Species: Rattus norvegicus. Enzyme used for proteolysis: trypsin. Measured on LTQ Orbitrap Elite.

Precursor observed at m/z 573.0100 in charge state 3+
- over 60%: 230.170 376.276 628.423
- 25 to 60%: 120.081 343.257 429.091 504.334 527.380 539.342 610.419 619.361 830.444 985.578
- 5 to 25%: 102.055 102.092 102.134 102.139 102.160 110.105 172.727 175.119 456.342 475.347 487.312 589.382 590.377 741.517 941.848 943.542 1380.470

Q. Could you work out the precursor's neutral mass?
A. 1716.008 Da = 3 × (m/z − 1.00728).

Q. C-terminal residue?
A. That is lysine (K).

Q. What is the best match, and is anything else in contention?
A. [TMT6plex]-ILATIEDLDQK[TMT6plex] 0.99

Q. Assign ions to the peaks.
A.
376.276	y1
504.334	y2
619.361	y3
343.257	b1
456.342	b2
527.380	b3
628.423	b4
985.578	b7
487.312	y2-17
830.444	y5-17
610.419	b4-18
102.055	imm(E)
230.170	whole tag

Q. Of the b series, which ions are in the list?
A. b1, b2, b3, b4 and b7.

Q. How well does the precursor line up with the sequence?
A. The calculated value is m/z 573.0098, and the resulting error is +0.4 ppm.

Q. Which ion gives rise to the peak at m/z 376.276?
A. m/z 376.276 = y1; the last residue (K), charge 1+.